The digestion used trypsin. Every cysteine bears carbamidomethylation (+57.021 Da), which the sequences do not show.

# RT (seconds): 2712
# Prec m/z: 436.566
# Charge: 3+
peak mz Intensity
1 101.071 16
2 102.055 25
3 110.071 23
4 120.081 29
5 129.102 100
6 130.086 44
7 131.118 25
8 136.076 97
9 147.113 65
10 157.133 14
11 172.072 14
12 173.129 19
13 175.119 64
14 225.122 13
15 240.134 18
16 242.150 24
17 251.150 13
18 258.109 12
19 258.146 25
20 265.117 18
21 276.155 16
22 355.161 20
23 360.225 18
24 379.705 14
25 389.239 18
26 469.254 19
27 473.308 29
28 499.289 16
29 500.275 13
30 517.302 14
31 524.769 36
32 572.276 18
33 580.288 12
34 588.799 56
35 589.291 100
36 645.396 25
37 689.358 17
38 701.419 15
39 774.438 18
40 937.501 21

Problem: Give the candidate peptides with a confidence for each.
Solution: IQEYEKQLEK (99%)

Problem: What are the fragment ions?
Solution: 101.071 -> immonium Q; 102.055 -> immonium E; 129.102 -> y1-H2O; 130.086 -> y1-NH3; 136.076 -> immonium Y; 147.113 -> y1; 225.122 -> b2-NH3; 242.150 -> b2; 258.109 -> int(QE); 258.146 -> y2-H2O; 276.155 -> y2; 389.239 -> y3; 469.254 -> y7²⁺; 499.289 -> y4-H2O; 500.275 -> y4-NH3; 517.302 -> y4; 524.769 -> y8-H2O²⁺; 588.799 -> y9-H2O²⁺; 589.291 -> y9-NH3²⁺; 645.396 -> y5; 774.438 -> y6; 937.501 -> y7

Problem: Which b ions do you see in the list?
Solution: b2.

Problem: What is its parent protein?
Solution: ATP synthase peripheral stalk subunit d, mitochondrial (Atp5pd, Q9DCX2), residues 112 to 121.